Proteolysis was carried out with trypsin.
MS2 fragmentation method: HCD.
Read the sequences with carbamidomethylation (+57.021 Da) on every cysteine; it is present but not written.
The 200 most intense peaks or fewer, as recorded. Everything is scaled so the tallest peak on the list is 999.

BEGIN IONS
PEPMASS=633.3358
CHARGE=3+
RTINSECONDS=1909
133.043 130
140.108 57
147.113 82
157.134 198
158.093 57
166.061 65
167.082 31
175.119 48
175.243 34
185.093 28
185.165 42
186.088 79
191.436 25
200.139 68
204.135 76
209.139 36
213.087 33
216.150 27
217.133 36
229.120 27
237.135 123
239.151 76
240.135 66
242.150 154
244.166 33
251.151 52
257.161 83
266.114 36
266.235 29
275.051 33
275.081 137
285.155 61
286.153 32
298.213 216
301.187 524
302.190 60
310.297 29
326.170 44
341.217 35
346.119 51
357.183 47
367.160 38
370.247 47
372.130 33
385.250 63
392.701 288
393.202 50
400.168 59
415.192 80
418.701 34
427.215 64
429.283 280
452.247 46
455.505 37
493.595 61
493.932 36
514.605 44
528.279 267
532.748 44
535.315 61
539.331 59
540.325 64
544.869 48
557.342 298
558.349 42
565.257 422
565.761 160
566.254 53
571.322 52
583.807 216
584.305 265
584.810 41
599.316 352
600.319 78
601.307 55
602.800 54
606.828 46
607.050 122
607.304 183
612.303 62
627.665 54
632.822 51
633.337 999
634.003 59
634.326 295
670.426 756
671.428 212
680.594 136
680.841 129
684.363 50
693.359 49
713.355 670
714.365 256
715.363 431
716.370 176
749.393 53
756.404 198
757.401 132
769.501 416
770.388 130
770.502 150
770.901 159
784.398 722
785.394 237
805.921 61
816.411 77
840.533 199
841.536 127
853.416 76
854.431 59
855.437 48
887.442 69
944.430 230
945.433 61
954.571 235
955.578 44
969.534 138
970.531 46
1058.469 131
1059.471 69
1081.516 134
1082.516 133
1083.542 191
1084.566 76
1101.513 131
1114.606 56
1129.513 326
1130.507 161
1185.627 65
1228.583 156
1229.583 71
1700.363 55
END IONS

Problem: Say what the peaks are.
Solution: y1 = 147.113, y2 = 204.135, y3 = 301.187, y4 = 429.283, y5 = 557.342, y6 = 670.426, y7 = 769.501, y7^2 = 385.250, y8 = 840.533, y9 = 954.571, y10 = 1114.606, b2 = 286.153, b3 = 415.192, b4 = 528.279, b5 = 599.316, b6 = 713.355, b6^2 = 357.183, b7 = 784.398, b7^2 = 392.701, b8 = 944.430, b9 = 1058.469, b10 = 1129.513, b10^2 = 565.257, b11 = 1228.583, a5 = 571.322, a7 = 756.404, a10 = 1101.513, precursor-NH3^3 = 627.665, precursor^3 = 633.337, internal AN-CO = 158.093, internal AN = 186.088, internal IQ = 242.150, internal QK = 257.161, internal CN = 275.081, internal NAV = 285.155, internal VIQ = 341.217, internal NAC = 346.119, internal IQK = 370.247, immonium C(cam) = 133.043, y3+i = 302.190, b7^2+i = 393.202, y5+i = 558.349, b10^2+i = 565.761, b5+i = 600.319, y6+i = 671.428, a7+i = 757.401, y7+i = 770.502, y8+i = 841.536, b8+i = 945.433, y9+i = 955.578, b9+i = 1059.471, b10+i = 1130.507, b11+i = 1229.583

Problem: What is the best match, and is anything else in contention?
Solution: REEIANACNAVIQKPGK (confidence 99%)